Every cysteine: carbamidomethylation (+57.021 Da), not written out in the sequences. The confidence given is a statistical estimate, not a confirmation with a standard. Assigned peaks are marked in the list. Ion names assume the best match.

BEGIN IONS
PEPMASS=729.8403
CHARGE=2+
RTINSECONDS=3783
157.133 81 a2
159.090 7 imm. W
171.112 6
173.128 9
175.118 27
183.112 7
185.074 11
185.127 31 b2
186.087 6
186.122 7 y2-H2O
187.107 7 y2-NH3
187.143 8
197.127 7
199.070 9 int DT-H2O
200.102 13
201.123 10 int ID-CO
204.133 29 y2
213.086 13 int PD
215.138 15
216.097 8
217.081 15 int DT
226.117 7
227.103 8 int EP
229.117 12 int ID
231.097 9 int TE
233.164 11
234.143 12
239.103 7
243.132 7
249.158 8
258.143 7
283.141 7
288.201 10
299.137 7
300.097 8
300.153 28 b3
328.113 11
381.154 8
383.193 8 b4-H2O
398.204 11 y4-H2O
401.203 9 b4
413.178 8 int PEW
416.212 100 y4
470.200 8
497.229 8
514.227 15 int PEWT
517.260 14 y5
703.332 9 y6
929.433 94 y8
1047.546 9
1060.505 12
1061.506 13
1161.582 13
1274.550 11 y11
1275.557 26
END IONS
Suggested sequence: AIDTEPEWTPDGK
Probability correct: 99%
Mods: none; Chemical formula: C64H95N15O24; Mass error: -1.0 ppm; Share of listed intensity explained: 63%; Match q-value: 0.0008; Order not shown by the fragments: A1-I2, P6-E7, P10-D11, G12-K13

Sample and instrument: The protease here was trypsin. The spectra were recorded on Q Exactive.